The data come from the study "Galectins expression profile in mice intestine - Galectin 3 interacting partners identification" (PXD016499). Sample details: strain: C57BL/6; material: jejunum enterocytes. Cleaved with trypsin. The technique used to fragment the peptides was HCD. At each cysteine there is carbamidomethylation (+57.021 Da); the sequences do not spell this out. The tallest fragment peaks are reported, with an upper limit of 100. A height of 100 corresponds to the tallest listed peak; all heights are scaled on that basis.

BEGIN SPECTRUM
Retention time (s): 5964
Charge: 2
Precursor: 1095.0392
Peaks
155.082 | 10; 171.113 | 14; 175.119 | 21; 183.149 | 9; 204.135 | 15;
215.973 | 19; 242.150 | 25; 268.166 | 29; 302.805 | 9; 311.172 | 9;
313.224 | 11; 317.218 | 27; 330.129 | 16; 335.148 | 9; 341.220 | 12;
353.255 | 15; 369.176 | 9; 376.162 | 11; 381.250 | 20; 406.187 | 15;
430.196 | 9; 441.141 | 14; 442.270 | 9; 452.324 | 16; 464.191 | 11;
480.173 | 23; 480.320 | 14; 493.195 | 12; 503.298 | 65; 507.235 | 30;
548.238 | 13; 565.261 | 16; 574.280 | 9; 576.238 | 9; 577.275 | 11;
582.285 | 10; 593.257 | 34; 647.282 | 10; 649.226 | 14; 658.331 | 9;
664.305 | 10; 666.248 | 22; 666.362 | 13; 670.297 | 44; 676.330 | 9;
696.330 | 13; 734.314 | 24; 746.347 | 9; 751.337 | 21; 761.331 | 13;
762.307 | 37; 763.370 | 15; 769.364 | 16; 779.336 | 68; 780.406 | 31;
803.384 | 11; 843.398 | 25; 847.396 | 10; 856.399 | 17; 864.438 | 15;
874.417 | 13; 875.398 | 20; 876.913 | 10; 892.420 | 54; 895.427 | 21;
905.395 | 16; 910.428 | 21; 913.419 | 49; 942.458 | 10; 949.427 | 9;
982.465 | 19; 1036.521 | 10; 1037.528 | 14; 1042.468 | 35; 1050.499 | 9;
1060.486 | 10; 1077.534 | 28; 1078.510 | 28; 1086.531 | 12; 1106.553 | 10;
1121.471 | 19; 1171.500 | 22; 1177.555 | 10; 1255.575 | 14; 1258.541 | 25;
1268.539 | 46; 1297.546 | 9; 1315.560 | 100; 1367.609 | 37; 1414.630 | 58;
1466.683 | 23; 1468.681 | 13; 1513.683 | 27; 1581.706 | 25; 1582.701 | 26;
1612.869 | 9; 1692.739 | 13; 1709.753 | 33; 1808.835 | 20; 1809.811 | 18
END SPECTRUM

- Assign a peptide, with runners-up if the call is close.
  GPLLVQDVVFTDEMAHFDR
ID confidence: 99%

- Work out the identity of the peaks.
    155.082 b2
  175.119 y1
  268.166 b3
  353.255 a4
  381.250 b4
  452.324 a5
  480.320 b5
  574.280 y4
  905.395 y7
  1086.531 p-NH3++
  1121.471 y9
  1268.539 y10
  1367.609 y11
  1466.683 y12
  1581.706 y13
  1582.701 y13 isotope
  1692.739 y14-NH3
  1709.753 y14
  1808.835 y15